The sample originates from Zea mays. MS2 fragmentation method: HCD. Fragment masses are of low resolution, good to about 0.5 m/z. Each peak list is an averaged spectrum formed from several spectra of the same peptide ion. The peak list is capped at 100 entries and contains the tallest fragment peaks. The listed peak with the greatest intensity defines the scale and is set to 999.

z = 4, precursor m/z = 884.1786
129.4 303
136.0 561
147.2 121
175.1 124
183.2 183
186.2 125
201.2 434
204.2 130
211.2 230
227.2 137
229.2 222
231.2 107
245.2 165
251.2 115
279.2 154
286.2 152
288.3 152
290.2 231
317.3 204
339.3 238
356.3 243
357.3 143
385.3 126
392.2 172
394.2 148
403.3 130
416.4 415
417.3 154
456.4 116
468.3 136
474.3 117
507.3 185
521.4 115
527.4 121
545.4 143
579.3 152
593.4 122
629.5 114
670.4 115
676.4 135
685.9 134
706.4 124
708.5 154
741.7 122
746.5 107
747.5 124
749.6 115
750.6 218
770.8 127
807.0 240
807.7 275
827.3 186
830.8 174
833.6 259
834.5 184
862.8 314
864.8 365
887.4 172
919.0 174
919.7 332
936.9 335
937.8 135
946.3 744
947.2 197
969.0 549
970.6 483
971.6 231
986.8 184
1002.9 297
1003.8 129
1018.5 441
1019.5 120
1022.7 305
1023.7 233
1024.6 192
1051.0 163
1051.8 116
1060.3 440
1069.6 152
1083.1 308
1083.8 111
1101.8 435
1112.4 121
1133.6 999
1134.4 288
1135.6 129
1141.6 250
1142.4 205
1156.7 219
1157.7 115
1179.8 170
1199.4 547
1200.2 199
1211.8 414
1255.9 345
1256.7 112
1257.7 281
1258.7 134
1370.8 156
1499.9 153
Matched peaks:
  147.2 y1
  416.4 y3
  746.5 y6
  833.6 y7
  970.6 y8
  1069.6 y9
  1156.7 y10
  1257.7 y11
  629.5 y11^2+
  1370.8 y12
  1499.9 y13
  750.6 y13^2+
  864.8 y15^2+
  946.3 y16^2+
  1002.9 y17^2+
  1060.3 y18^2+
  1141.6 y19^2+
  1199.4 y20^2+
  1255.9 y21^2+
  290.2 b3
  403.3 b4
  474.3 b5
  545.4 b6
  676.4 b7
  747.5 b8
  286.2 y2-17
  385.3 b4-18
  456.4 b5-18
  527.4 b6-18
  136.0 Y immonium
  417.3 y3 isotope
  971.6 y8 isotope
  1157.7 y10 isotope
  1258.7 y11 isotope
Call: SAMIAAMANYLDYDIYDIELTSVHSNTDLRK (99%)
PTMs: none